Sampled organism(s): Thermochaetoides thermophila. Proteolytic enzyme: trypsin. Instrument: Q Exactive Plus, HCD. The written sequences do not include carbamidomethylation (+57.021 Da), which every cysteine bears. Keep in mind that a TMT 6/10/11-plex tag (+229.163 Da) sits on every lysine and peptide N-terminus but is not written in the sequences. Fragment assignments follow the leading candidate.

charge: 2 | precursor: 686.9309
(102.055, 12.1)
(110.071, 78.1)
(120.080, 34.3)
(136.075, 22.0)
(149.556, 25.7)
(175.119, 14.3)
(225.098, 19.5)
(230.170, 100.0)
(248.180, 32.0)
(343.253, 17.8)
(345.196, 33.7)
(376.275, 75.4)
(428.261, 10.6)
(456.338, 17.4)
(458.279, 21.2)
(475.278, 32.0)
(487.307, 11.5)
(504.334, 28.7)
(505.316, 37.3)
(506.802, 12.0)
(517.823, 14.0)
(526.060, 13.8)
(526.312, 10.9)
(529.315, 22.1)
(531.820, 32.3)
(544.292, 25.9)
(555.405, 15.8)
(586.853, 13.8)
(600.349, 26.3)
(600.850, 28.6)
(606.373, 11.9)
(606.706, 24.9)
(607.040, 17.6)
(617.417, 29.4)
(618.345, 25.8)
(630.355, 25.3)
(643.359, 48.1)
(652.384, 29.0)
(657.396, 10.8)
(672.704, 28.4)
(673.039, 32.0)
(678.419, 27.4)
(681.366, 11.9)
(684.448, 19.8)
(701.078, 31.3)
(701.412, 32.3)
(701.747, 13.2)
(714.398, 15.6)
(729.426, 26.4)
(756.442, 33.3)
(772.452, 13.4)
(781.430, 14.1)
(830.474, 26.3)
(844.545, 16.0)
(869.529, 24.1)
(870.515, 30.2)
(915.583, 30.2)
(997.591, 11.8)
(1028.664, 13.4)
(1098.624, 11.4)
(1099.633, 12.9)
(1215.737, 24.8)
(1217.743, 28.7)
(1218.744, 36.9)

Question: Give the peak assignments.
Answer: y1 +K (376.28) | y2 +Q (504.33) | y3 +I (617.42) | y5 +NI (844.55) | y6 +A (915.58) | y7 +I (1028.66) | b1 +D (345.20) | b2 +I (458.28) | b3 +A (529.32) | b4 +N (643.36) | b5 +I (756.44) | b6 +I (869.53) | b7 +Q (997.59) | y2-NH3 (487.31) | precursor-NH3^2+ (678.42) | cleaved tag (230.17)

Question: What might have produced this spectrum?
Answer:
1. DIANIIQK [99%]